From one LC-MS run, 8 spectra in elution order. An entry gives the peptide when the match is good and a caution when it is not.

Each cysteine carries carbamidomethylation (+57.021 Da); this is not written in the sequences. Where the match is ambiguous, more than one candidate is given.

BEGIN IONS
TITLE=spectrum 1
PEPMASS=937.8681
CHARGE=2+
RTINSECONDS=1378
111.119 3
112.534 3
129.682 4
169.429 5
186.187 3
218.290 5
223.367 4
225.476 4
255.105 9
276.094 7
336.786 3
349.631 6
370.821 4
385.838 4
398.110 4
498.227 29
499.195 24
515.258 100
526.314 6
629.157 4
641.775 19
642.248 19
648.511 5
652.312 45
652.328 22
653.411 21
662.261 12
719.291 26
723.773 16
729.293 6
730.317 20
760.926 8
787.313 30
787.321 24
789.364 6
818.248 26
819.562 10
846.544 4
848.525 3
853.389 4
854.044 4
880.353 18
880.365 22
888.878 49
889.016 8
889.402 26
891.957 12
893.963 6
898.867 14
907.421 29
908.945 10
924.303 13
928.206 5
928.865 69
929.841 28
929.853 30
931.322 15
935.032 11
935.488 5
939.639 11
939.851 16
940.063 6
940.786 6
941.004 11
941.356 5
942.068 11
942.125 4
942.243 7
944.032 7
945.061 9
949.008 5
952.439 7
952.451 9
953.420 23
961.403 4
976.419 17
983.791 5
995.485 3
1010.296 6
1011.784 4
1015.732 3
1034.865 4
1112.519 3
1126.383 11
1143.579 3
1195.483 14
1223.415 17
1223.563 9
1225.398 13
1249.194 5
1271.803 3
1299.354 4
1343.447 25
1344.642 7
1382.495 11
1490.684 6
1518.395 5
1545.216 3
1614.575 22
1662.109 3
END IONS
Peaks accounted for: 498.227 (y4-17), 499.195 (b4-18), 515.258 (y4), 652.312 (y5), 662.261 (b5-18), 787.313 (y11(2+)), 789.364 (y6), 880.353 (y12(2+)), 888.878 (precursor-98(2+)), 928.865 (precursor-18(2+)), 952.439 (y7), 1195.483 (y8), 1223.415 (b8), 1343.447 (b9-17)
Plausible peptides:
#1 DWQSYY(+79.97)YHHPQDR: probable, 90%
Mass error: +0.4 ppm
Protein match: Heterogeneous nuclear ribonucleoprotein U-like protein 2 (HNRNPUL2, Q1KMD3)
Protein positions: 721-733
Neutral mass: 1873.722 Da

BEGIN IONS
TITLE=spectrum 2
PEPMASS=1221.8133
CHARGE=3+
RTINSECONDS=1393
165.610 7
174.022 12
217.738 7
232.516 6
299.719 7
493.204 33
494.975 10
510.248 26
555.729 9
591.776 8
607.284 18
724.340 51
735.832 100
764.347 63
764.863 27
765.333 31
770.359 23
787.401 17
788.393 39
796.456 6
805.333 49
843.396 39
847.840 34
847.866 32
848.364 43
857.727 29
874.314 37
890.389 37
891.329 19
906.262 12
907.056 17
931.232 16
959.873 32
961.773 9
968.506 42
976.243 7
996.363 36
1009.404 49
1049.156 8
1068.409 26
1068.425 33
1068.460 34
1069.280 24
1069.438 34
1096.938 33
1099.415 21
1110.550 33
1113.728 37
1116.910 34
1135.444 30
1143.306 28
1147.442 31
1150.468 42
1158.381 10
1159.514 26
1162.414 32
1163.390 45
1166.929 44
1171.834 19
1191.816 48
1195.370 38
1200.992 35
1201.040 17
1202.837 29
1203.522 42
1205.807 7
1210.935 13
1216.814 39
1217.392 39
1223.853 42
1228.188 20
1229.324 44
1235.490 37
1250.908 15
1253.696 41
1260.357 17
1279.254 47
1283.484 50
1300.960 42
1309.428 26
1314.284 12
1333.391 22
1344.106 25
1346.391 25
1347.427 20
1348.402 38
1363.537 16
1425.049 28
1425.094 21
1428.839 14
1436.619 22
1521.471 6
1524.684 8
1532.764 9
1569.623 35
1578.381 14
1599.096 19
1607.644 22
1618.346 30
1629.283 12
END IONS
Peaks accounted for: 724.340 (y7), 735.832 (y14(2+)), 764.347 (y15(2+)), 1159.514 (y23(2+))
Plausible peptides:
#1 QGGY(+79.97)SQSNY(+79.97)NSPGSGQNYSGPPSSYQSSQGGYGR: unlikely, 20%
#2 QGGYSQSNY(+79.97)NSPGSGQNYSGPPSSY(+79.97)QSSQGGYGR: unlikely, 10%
#3 anything else: likely, 70%
These differ only in where the modification sits.
Neutral mass: 3662.418 Da

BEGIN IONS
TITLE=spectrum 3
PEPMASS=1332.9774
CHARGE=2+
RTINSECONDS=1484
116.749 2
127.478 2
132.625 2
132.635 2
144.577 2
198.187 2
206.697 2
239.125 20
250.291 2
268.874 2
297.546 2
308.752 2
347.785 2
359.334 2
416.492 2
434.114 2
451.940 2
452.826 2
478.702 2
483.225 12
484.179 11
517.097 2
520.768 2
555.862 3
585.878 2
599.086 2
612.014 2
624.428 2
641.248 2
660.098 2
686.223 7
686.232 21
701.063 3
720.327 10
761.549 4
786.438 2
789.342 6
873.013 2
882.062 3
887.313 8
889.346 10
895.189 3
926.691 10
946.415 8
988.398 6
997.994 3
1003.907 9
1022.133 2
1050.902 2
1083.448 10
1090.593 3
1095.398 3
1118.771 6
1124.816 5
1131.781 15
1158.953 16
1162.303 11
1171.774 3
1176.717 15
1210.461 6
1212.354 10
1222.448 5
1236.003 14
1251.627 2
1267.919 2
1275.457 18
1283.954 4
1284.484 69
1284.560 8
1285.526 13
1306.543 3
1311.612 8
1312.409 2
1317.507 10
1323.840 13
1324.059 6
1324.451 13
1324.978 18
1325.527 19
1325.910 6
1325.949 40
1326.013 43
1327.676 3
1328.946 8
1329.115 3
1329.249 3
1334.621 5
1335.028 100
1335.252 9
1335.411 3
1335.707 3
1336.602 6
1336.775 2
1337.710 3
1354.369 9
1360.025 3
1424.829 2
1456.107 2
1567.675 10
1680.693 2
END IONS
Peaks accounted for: 720.327 (y6), 946.415 (y8), 1311.612 (y11), 1324.451 (precursor-17(2+)), 1354.369 (b11)
Plausible peptides:
#1 CQT(+79.97)AEADSES(+79.97)DHEVPEPESEMK: unlikely, 30%
#2 CQT(+79.97)AEADS(+79.97)ESDHEVPEPESEMK: unlikely, 15%
#3 CQTAEADS(+79.97)ES(+79.97)DHEVPEPESEMK: unlikely, 10%
#4 anything else: possible, 45%
These differ only in where the modification sits.
Neutral mass: 2663.940 Da

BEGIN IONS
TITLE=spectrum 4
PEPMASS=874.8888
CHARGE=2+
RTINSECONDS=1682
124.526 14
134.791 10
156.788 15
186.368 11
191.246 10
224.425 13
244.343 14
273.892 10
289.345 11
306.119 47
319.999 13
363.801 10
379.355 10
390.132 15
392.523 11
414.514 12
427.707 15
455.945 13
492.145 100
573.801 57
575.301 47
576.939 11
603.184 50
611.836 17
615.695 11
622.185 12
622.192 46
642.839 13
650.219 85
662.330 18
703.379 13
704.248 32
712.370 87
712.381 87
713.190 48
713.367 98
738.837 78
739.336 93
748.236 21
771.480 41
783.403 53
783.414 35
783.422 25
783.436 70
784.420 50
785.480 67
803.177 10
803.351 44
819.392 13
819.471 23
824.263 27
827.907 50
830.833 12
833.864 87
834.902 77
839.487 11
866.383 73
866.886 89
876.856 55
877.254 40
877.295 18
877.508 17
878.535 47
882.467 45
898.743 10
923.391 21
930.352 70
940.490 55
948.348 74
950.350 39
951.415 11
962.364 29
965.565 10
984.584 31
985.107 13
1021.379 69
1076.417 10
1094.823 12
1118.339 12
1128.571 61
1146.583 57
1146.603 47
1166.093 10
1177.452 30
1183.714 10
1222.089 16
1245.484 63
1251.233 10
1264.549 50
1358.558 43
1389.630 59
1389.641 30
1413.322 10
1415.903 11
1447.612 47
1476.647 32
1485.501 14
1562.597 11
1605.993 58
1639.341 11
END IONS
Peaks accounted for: 573.801 (y10(2+)), 603.184 (b5), 622.192 (int QSY(+79.97)Y), 712.370 (y6), 738.837 (y12(2+)), 739.336 (y12(2+) M+1), 748.236 (b6-18), 783.414 (y7), 866.383 (precursor-17(2+)), 866.886 (precursor-17(2+) M+1), 882.467 (y8), 948.348 (b8-18), 1128.571 (y10-18), 1146.583 (y10), 1245.484 (b11), 1358.558 (b12), 1389.630 (y11), 1476.647 (y12)
Plausible peptides:
#1 GSQSY(+79.97)YTVAHAISER: confident, 99%
Mass error: +3.6 ppm
Protein match: SWI/SNF-related matrix-associated actin-dependent regulator of chromatin subfamily A member 2 (SMARCA2, P51531)
Protein positions: 697-711
Neutral mass: 1747.763 Da

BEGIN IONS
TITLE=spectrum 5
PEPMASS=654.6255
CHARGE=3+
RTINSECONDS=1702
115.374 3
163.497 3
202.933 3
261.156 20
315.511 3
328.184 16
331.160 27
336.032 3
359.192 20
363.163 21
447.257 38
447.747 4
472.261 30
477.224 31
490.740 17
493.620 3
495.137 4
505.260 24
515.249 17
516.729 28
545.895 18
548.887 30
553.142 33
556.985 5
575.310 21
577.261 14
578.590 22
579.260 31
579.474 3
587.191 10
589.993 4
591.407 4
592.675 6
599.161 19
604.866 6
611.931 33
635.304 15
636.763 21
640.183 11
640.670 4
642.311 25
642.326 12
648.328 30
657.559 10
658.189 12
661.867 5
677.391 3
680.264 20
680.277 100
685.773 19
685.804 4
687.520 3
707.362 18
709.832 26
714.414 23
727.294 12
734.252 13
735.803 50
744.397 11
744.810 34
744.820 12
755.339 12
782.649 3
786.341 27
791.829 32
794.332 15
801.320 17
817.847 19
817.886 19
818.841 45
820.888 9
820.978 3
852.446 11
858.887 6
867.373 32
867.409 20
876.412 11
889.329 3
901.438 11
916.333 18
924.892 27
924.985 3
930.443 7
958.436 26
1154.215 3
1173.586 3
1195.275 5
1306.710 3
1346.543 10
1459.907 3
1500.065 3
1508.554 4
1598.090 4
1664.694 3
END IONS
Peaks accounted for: 328.184 (b3), 359.192 (y3-17), 363.163 (int FQS), 505.260 (y4), 515.249 (y9(2+)), 578.590 (y14(3+)), 636.763 (y10(2+)), 642.326 (y5), 680.277 (y11(2+)), 735.803 (y12-17(2+)), 817.847 (y13(2+)), 867.373 (y14(2+)), 901.438 (y8), 916.333 (b7-17), 924.892 (y15(2+))
Plausible peptides:
#1 LDVFQSY(+79.97)QSATHEQTK: confident, 99%
Mass error: -1.1 ppm
Protein match: Golgin subfamily A member 4 (GOLGA4, Q13439)
Protein positions: 800-815
Neutral mass: 1960.855 Da

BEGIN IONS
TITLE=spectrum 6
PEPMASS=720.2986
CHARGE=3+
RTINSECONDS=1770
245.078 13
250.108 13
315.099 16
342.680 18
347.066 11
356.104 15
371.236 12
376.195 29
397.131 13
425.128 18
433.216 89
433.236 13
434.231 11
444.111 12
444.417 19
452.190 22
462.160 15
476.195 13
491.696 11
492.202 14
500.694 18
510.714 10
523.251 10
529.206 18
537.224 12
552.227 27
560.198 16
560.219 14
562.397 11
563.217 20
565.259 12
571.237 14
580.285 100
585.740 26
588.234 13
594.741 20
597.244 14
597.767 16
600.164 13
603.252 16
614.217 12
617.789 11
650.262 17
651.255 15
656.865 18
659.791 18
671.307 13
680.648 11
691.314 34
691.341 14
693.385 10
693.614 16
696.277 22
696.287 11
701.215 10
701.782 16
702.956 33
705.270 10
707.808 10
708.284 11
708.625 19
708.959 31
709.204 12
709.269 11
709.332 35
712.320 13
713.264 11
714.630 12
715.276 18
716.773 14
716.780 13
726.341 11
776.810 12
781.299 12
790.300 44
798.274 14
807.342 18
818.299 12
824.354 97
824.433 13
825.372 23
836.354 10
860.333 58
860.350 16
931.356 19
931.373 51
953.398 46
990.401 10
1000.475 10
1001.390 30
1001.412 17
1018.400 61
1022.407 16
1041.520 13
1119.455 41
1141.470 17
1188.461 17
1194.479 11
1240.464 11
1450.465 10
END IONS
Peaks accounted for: 245.078 (int ED), 376.195 (y3), 433.216 (y4), 500.694 (b8-18(2+)), 571.237 (y10(2+)), 580.285 (y5), 594.741 (b10-18(2+)), 691.314 (y6-18), 709.332 (y6), 716.773 (b12-18(2+)), 781.299 (b13-18(2+)), 790.300 (b13(2+)), 824.354 (y7), 860.333 (b6), 931.373 (b7), 953.398 (y8), 1018.400 (b8), 1022.407 (y9-18), 1119.455 (b9), 1141.470 (y10), 1188.461 (b10-18)
Plausible peptides:
#1 RFPTDY(+79.97)ASTSEDEFGSNR: confident, 99%
Mass error: +4.6 ppm
Protein match: Centrosomal protein of 170 kDa (CEP170, Q5SW79)
Protein positions: 1232-1249
Neutral mass: 2157.874 Da

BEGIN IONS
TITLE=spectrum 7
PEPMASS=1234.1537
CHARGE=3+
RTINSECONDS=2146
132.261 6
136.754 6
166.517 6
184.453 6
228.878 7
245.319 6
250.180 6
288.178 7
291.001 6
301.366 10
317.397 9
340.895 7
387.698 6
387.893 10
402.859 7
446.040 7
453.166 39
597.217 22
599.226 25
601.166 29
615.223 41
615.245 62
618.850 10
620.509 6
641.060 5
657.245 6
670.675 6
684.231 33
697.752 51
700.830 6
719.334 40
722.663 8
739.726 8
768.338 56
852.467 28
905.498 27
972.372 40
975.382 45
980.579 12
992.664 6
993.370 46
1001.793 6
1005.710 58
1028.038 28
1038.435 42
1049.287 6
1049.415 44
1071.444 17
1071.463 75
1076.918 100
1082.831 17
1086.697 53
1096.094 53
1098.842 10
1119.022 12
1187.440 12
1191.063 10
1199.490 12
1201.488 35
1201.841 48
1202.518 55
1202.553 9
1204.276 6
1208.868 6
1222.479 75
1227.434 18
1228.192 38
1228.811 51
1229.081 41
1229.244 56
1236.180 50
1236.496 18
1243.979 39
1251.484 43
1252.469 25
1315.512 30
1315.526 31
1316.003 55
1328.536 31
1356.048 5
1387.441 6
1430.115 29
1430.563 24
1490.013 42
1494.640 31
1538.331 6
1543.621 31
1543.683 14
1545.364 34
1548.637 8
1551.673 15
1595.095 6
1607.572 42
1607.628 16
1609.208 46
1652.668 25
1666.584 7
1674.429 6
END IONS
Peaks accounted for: 597.217 (b7-18), 615.245 (b7), 719.334 (y13(2+)), 768.338 (y14-17(2+)), 852.467 (y8), 905.498 (y9-18), 972.372 (b10), 1071.444 (b11), 1199.490 (b12), 1201.488 (precursor-98(3+)), 1251.484 (y23(2+)), 1315.512 (y24(2+)), 1316.003 (y24(2+) M+1), 1328.536 (b13), 1356.048 (y25-18(2+)), 1543.621 (y28(2+)), 1607.628 (y29(2+))
Plausible peptides:
#1 (-17.03)-QGSGSSQPMEVQEGY(+79.97)GFGSGDDPY(+79.97)SSAEPHVSGVK: possible, 60%
#2 anything else: possible, 40%
Neutral mass: 3699.439 Da

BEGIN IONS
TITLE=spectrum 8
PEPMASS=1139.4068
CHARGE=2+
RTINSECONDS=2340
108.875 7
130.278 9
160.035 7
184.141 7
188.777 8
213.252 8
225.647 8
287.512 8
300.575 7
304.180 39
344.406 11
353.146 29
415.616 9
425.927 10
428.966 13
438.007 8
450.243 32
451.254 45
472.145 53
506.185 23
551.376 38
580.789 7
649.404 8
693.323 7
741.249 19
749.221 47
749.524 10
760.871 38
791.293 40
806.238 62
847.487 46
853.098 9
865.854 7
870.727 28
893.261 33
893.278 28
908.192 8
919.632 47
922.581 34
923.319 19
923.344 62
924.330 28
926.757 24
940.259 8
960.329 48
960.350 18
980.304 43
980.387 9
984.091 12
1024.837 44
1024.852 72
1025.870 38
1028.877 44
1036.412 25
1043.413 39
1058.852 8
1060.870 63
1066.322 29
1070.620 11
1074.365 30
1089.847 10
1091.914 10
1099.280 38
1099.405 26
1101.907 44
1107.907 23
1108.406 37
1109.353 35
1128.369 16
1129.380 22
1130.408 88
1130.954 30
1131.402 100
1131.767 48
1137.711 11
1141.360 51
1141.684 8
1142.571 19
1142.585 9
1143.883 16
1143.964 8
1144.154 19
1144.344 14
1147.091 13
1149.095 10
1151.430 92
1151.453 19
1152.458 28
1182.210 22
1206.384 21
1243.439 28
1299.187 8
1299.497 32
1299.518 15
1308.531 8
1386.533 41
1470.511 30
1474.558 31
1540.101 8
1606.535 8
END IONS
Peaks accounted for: 450.243 (y3), 472.145 (int LDY(+79.97)), 506.185 (b5), 749.221 (b6), 806.238 (b7), 893.278 (b8), 923.319 (y6), 960.329 (y14(2+)), 980.304 (b9), 1024.852 (y15(2+)), 1036.412 (y7), 1109.353 (b10-18), 1130.408 (precursor-18(2+)), 1151.430 (y8), 1470.511 (b13)
Plausible peptides:
#1 SAAEM(+15.99)Y(+79.97)GSSFDLDY(+79.97)DFQR: confident, 99%
Mass error: -0.9 ppm
Protein match: Isoform C1 of Heterogeneous nuclear ribonucleoproteins C1/C2 (HNRNPC, P07910-2)
Protein positions: 100-117
Neutral mass: 2276.799 Da

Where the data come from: The sample was obtained from Homo sapiens. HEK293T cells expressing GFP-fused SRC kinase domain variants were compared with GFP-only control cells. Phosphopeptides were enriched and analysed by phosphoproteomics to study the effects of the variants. Sample conditions: strain: HEK293T; material: cell lysate; extract: TiO2 phosphopeptide enrichment. For digestion, trypsin was used.